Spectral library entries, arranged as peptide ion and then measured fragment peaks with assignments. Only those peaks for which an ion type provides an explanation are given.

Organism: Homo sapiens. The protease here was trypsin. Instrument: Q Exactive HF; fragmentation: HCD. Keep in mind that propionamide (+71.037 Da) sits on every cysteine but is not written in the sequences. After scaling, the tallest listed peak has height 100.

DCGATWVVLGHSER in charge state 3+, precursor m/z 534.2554
  159.091 <44> (imm(W))
  175.118 <18> (y1)
  230.113 <8> (internal GAT)
  258.158 <12> (internal WV-CO)
  260.138 <12> (internal TW-CO)
  262.084 <51> (a2)
  264.629 <6> (y4^2+)
  286.154 <7> (internal WV)
  288.133 <24> (internal TW)
  290.080 <17> (b2)
  347.100 <9> (b3)
  349.683 <12> (y6^2+)
  387.202 <9> (internal TWV)
  390.209 <5> (y7-H2O^2+)
  391.191 <11> (y3)
  399.216 <8> (y7^2+)
  416.189 <6> (internal GATW)
  448.750 <11> (y8^2+)
  511.225 <5> (y4-NH3)
  528.249 <17> (y4)
  541.788 <6> (y9^2+)
  542.293 <7> (y9^2+ isotope)
  585.271 <94> (y5)
  592.311 <8> (y10^2+)
  656.341 <7> (y12^2+)
  656.842 <8> (y12^2+ isotope)
  698.355 <95> (y6)
  797.422 <100> (y7)
  896.489 <55> (y8)
  1082.570 <13> (y9)
How sure: confident

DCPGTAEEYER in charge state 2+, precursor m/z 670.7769
  127.086 <5> (internal PG-CO)
  136.076 <32> (imm(Y))
  155.081 <17> (internal PG)
  173.092 <9> (internal TA)
  175.119 <36> (y1)
  256.129 <10> (internal PGT)
  262.085 <66> (a2)
  290.080 <25> (b2)
  302.137 <4> (internal TAE)
  467.225 <5> (y3)
  517.234 <22> (y9-H2O^2+)
  517.733 <23> (y9-H2O^2+ isotope)
  526.239 <45> (y9^2+)
  596.265 <11> (y4)
  725.304 <12> (y5)
  778.340 <11> (y6-H2O)
  796.344 <17> (y6)
  897.389 <15> (y7)
  954.412 <31> (y8)
  1033.446 <4> (y9-H2O)
  1051.468 <100> (y9)
How sure: confident

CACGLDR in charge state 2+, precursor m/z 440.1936
  86.097 <100> (imm(L/I))
  112.087 <6> (imm(R-NH3))
  147.058 <62> (a1)
  158.092 <3> (y1-NH3)
  175.119 <45> (y1)
  218.096 <45> (a2)
  246.091 <12> (b2)
  403.234 <3> (y3)
  420.136 <3> (b3)
  460.250 <17> (y4)
  634.297 <42> (y5)
  705.331 <7> (y6)
How sure: confident

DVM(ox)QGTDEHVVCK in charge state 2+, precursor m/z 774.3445
  110.072 <10> (imm(H))
  129.102 <11> (y1-H2O)
  147.113 <12> (y1)
  187.107 <49> (a2)
  215.102 <47> (b2)
  276.099 <26> (internal M(ox)Q)
  298.138 <10> (b3-CH4SO)
  321.157 <100> (y2)
  362.138 <41> (b3)
  420.225 <43> (y3)
  519.293 <11> (y4)
  635.298 <25> (y11-CH4SO^2+)
  656.350 <10> (y5)
  667.296 <38> (y11^2+)
  765.332 <52> (prec-H2O^2+)
  785.389 <11> (y6)
  1001.470 <15> (y8)
  1058.485 <76> (y9)
  1128.443 <11> (b10)
  1169.517 <10> (y10-NH3)
How sure: confident

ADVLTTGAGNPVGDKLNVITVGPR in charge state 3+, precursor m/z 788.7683
  169.133 <8> (internal PV-CO)
  185.164 <9> (internal VL-CO)
  187.071 <13> (b2)
  197.128 <8> (internal PV)
  213.159 <7> (internal VL)
  215.138 <10> (internal LT)
  258.144 <14> (a3)
  269.123 <4> (internal GNP)
  286.139 <96> (b3)
  312.166 <5> (y3-NH3)
  329.192 <25> (y3)
  369.175 <15> (internal PVGD)
  371.226 <8> (a4)
  399.222 <11> (b4)
  428.258 <6> (y4)
  482.261 <8> (b5-H2O)
  497.268 <7> (internal PVGDK)
  500.274 <10> (b5)
  529.308 <28> (y5)
  583.306 <6> (b6-H2O)
  634.870 <7> (y12^2+)
  642.391 <28> (y6)
  684.398 <5> (y13^2+)
  724.414 <6> (y14-NH3^2+)
  732.928 <75> (y14^2+)
  741.457 <13> (y7)
  781.432 <5> (y15-NH3^2+)
  781.940 <6> (y15-NH3^2+ isotope)
  809.947 <5> (y16-NH3^2+)
  818.459 <32> (y16^2+)
  853.976 <23> (y17^2+)
  855.500 <42> (y8)
  873.976 <7> (y18-NH3^2+)
  882.489 <75> (y18^2+)
  924.007 <5> (y19-H2O^2+)
  924.511 <9> (y19-H2O^2+ isotope)
  933.012 <80> (y19^2+)
  968.585 <32> (y9)
  974.525 <6> (y20-H2O^2+)
  975.029 <12> (y20-NH3^2+)
  983.536 <100> (y20^2+)
  1040.081 <24> (y21^2+)
  1096.681 <20> (y10)
  1211.712 <11> (y11)
  1268.728 <53> (y12)
  1367.801 <10> (y13)
  1464.852 <45> (y14)
How sure: confident